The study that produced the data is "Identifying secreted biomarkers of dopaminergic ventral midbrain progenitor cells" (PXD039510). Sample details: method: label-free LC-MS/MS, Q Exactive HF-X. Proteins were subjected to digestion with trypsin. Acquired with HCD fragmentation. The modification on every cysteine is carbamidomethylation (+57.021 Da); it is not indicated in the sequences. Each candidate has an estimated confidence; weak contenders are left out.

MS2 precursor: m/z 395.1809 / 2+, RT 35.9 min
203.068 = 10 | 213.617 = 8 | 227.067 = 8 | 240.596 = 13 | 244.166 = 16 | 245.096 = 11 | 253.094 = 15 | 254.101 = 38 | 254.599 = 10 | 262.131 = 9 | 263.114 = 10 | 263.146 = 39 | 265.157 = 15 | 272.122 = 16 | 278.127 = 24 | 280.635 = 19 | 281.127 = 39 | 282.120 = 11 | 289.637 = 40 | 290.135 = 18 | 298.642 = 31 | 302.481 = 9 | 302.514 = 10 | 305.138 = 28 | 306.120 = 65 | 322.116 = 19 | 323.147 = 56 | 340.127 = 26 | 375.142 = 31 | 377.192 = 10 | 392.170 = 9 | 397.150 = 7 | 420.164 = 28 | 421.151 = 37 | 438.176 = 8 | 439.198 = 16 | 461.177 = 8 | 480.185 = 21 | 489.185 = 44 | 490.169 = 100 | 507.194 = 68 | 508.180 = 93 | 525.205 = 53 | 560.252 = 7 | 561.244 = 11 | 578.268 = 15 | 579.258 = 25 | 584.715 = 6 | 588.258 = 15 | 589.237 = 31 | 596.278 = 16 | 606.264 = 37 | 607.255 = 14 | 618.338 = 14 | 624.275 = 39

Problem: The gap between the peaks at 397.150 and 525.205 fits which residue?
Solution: The gap is 128.055, which matches glutamine (Q), residue mass 128.059.

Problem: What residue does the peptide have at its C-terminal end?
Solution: It is phenylalanine (F).

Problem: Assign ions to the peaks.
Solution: [(253.094, "b2"), (254.101, "b5-H2O(2+)"), (265.157, "y2"), (282.120, "internal HSG"), (322.116, "b3-H2O"), (340.127, "b3"), (397.150, "b4"), (507.194, "b5-H2O"), (508.180, "b5-NH3"), (525.205, "b5"), (596.278, "a6"), (606.264, "b6-H2O"), (607.255, "b6-NH3"), (624.275, "b6")]

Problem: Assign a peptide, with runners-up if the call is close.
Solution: {"DHSGQVF": "95%"}

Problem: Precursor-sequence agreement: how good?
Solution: The calculated m/z equals 395.1799; accordingly, the error equals +2.4 ppm.

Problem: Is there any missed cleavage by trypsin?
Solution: None were missed.

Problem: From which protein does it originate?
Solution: Thrombospondin-1 (THBS1, P07996), residues 111 to 117.